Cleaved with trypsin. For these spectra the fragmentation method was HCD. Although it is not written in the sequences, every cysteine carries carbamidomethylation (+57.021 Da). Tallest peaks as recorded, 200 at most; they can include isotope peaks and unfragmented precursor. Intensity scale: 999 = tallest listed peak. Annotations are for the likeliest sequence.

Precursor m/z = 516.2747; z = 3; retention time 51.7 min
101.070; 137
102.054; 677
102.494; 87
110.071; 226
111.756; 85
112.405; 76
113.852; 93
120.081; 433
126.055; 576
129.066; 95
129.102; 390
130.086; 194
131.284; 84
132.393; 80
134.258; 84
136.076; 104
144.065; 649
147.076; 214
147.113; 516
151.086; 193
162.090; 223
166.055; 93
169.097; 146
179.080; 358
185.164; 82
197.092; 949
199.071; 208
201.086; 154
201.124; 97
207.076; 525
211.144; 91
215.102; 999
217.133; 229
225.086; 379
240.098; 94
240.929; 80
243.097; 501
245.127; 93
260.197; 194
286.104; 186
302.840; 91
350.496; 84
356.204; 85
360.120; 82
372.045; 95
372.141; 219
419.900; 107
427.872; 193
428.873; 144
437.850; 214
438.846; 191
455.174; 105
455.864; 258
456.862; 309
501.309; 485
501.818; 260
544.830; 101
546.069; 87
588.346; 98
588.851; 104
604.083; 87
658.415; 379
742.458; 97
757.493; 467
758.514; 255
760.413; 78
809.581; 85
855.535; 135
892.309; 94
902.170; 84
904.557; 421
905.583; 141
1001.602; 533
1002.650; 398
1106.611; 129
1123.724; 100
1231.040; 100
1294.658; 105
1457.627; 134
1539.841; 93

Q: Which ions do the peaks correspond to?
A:
147.113 → y1 +K
260.197 → y2 +L
658.415 → y5 +ERL
757.493 → y6 +V
904.557 → y7 +F
1001.602 → y8 +P
501.309 → y8^2+
544.830 → y9^2+ +S
588.346 → y10^2+ +S
243.097 → b2 +[+42.0106]-EA
372.141 → b3 +E
129.102 → y1-H2O
130.086 → y1-NH3
225.086 → b2-H2O
144.065 → a1
215.102 → a2
102.054 → immonium E
120.081 → immonium F
588.851 → y10^2+ isotope

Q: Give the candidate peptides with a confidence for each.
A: [+42.0106]-EAESSPFVERLLK (0.99)